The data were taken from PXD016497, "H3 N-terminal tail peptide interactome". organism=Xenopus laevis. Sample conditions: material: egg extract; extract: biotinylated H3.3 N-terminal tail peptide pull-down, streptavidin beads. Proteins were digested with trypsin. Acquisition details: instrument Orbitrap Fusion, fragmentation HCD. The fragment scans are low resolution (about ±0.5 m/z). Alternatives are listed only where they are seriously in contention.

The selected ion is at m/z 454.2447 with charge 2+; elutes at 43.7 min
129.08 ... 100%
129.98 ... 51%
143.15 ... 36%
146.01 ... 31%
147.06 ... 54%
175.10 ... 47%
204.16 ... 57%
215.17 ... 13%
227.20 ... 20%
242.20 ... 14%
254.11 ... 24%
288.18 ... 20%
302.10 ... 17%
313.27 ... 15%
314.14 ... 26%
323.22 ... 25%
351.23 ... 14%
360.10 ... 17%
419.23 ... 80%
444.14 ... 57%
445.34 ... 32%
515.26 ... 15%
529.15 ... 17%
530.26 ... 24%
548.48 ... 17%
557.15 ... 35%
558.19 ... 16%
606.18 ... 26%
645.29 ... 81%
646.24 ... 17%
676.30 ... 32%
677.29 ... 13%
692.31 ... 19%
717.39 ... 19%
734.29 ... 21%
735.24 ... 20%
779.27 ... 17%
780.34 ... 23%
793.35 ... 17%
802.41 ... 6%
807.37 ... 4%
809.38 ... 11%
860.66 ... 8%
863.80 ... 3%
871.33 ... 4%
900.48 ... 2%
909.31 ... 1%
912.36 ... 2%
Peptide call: (+42.01)-MNRIFGK - firm
Formula: C40H66N12O10S
Calculated monoisotopic mass: 906.4746 Da
Precursor error: +0.3 ppm
Explained intensity: 35%
Bonds covered: 6 of 6
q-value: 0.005
Assigned peaks:
m/z 147.06: y1
m/z 204.16: y2
m/z 351.23: y3
m/z 734.29: y6
m/z 288.18: b2
m/z 444.14: b3
m/z 557.15: b4
m/z 129.08: y1-H2O
m/z 717.39: y6-NH3
m/z 146.01: a1
m/z 558.19: b4 13C